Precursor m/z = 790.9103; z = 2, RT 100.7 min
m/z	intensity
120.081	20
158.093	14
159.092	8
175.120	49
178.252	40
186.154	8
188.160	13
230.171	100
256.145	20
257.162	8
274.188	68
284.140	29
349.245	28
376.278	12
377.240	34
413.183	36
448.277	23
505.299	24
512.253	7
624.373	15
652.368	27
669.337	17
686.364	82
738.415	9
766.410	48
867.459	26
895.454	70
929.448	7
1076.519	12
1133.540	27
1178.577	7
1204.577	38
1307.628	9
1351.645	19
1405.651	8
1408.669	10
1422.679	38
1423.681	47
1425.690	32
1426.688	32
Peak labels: {"175.120": "y1", "274.188": "y2", "686.364": "y5", "929.448": "y7", "1076.519": "y8", "1133.540": "y9", "1204.577": "y10", "377.240": "b1", "448.277": "b2", "505.299": "b3", "652.368": "b4", "766.410": "b5", "895.454": "b6", "1178.577": "b8", "1307.628": "b9", "158.093": "y1-NH3", "257.162": "y2-NH3", "669.337": "y5-NH3", "349.245": "a1", "624.373": "a4", "738.415": "a5", "867.459": "a6", "256.145": "PW-CO internal", "284.140": "PW internal", "413.183": "EPW internal", "512.253": "PWEV internal", "120.081": "Imm-F", "159.092": "Imm-W", "230.171": "cleaved tag"}
Peptide: (tmt)-FAGFNEPWEVR 0.99
PTMs: a TMT 6/10/11-plex tag on the N-terminus
Precursor error: +4.7 ppm
Explained intensity: 77%
Cleavages seen: 9 of 10
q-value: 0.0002
Species: Desulfitobacterium hafniense

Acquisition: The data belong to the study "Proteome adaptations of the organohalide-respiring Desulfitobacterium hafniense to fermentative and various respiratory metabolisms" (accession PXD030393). This sample is of Desulfitobacterium hafniense DCB-2 origin. Recorded for this sample: strain: DCB-2; material: cells; extract: OFF-Gel peptide fraction; fraction: 02. Proteins were proteolysed with trypsin. Instrument and fragmentation method: Orbitrap Fusion Lumos, HCD.